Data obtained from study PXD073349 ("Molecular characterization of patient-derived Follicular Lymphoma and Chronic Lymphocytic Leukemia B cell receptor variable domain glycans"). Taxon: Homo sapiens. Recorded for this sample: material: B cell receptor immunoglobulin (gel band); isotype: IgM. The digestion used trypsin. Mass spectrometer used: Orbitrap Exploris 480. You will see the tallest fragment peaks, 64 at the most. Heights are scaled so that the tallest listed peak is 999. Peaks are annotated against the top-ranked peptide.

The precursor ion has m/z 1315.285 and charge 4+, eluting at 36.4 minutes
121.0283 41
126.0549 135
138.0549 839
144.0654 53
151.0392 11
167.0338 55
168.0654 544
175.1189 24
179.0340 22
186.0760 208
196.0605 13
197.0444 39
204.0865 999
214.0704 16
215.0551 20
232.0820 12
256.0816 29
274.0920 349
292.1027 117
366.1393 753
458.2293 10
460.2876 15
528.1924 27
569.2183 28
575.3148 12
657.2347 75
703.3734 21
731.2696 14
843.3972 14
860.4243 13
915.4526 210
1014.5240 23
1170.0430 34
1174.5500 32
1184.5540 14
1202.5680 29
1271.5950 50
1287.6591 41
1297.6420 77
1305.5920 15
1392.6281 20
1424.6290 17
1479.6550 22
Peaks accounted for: none made
ID: unassigned
Measured neutral mass: 5257.111 Da